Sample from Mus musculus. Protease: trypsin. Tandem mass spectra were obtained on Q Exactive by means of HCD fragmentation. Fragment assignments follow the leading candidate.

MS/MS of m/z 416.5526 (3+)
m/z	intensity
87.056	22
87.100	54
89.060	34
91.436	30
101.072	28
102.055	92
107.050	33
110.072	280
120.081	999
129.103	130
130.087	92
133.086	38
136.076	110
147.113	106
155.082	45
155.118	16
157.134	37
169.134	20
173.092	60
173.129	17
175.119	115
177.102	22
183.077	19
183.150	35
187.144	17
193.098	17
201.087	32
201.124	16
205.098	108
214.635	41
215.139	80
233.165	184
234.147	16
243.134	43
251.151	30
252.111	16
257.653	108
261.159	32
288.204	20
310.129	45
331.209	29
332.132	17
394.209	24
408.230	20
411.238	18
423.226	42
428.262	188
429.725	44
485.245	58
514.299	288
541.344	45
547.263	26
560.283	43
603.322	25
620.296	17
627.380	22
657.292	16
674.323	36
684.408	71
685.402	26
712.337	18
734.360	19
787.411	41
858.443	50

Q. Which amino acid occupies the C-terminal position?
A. Lysine, i.e. K.

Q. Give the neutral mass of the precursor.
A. Result 1246.636 Da; calc: (m/z − 1.00728) × 3.

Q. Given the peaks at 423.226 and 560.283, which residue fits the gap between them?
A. The distance between the peaks is 137.057, which fits the residue mass of histidine (H), 137.059.

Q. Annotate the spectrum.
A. y1 (147.113), y3 (423.226), y4 (560.283), y5 (674.323), y6 (787.411), y6 2+ (394.209), y7 (858.443), y7 2+ (429.725), b2 (261.159), y1-H2O (129.103), y1-NH3 (130.087), y5-NH3 (657.292), y8-H2O 2+ (485.245), a2 (233.165), int(EA-CO) (173.092), int(EA-H2O) (183.077), int(EA) (201.087), int(LE-CO) (215.139), int(LE) (243.134), int(NH) (252.111), Imm-N (87.056), Imm-E (102.055), Imm-H (110.072), Imm-F (120.081)

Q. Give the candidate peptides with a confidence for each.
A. FLEALNHFEK
Chance of being right: 0.99

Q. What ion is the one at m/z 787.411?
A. It is y6 at m/z 787.411: the last 6 residues (LNHFEK), charge 1+.

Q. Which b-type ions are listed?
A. b2.

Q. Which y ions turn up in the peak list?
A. y1, y3, y4, y5, y6 and y7.

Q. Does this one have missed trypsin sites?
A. Zero.